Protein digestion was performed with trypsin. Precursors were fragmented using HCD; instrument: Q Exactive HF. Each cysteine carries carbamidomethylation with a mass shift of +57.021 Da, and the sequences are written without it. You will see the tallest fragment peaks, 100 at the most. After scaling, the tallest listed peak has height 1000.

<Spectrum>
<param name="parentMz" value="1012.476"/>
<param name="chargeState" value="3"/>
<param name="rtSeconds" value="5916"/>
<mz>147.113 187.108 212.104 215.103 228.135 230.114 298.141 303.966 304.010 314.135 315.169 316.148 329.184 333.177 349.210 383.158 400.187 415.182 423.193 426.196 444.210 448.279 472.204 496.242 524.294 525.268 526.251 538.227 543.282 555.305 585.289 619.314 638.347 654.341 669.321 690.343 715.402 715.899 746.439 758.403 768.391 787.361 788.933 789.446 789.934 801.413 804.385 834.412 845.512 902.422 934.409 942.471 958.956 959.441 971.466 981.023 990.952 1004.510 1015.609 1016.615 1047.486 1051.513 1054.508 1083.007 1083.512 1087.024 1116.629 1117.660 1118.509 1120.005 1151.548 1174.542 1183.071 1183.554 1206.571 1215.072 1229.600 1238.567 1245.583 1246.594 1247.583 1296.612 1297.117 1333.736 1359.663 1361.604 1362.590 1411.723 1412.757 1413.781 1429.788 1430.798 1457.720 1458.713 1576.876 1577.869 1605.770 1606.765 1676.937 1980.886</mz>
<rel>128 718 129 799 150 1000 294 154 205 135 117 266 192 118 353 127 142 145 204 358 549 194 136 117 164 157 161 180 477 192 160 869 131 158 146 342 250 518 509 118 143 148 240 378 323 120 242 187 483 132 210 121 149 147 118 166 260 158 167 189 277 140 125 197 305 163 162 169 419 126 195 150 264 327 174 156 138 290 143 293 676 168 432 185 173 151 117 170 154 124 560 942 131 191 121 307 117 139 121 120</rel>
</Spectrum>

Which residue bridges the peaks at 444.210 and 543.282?
Subtraction gives 99.072, which matches the residue mass of valine (V) (99.068).

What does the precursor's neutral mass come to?
3034.406 Da, the result of (m/z minus 1.00728) times 3.

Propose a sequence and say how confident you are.
DVTQVQEAAILFDMIQDM[Oxidation]HSQPVM[Oxidation]EK
Confidence: high
Also possible: DVTQVQEAAILFDM[Oxidation]IQDMHSQPVM[Oxidation]EK - very low

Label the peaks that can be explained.
  147.113 y1
  187.108 a2
  215.103 b2
  298.141 b3-H2O
  316.148 b3
  329.184 int(VTQ)
  400.187 int(QEAA)
  423.193 y3
  426.196 b4-H2O
  444.210 b4
  525.268 b5-H2O
  526.251 b5-NH3
  543.282 b5
  619.314 y5
  834.412 y7
  934.409 y15 2+
  942.471 b9
  958.956 y16-CH4SO 2+
  971.466 y8
  990.952 y16 2+
  1047.486 y17 2+
  1054.508 y9-CH4SO
  1083.007 y18 2+
  1083.512 y18 2+ iso1
  1118.509 y9
  1174.542 y20-NH3 2+
  1238.567 y21-NH3 2+
  1296.612 y22 2+
  1297.117 y22 2+ iso1
  1361.604 y11
  1980.886 y16
Looks chimeric with: YEANLVNPQSEIVFPTDTGIVGQIVTTK (3+, m/z 1011.86): y3 349.210, y4 448.279, y7 746.439, y8 845.512, b11 1245.583, y14 1429.788